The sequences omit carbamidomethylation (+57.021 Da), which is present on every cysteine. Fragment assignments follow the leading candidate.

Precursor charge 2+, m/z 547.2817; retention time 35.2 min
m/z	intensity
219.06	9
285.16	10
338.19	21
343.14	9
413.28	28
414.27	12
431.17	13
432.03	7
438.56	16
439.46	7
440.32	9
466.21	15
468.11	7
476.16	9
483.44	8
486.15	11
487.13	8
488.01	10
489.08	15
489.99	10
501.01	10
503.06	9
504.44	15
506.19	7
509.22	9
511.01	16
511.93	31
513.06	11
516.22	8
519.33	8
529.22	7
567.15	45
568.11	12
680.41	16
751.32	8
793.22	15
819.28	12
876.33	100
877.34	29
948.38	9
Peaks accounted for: 338.19: y2 | 343.14: b3 | 440.32: y7(2+) | 466.21: y3 | 509.22: b5-H2O | 567.15: y4 | 568.11: y4 iso1 | 680.41: y5 | 751.32: y6
Rank 1: VDQALTQYR 0.99
Modified residues: none
Chemical formula: C47H76N14O16
Matched intensity: 24%
Bonds covered: 6 of 8
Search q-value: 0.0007
From protein: Uncharacterized protein (PP_5641, A0A140FWJ4)
Residues: 137-145
Protein's organism: Pseudomonas putida
Neutral mass: 1092.549 Da
Order not fixed by the main ion series: V1-D2, Y8-R9

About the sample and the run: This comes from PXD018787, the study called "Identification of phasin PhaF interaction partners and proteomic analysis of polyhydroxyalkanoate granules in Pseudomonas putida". The sample was obtained from Pseudomonas putida KT2440. The sample: strain: KT2440; material: PHA granules; medium: M63 nitrogen-limited minimal medium with 15 mM sodium octanoate; time: 24 hours; extract: glycerol gradient granule isolation. Digestion protease: trypsin. Acquisition details: instrument LTQ Orbitrap Velos, fragmentation CID. Fragment tolerance: 0.5 m/z.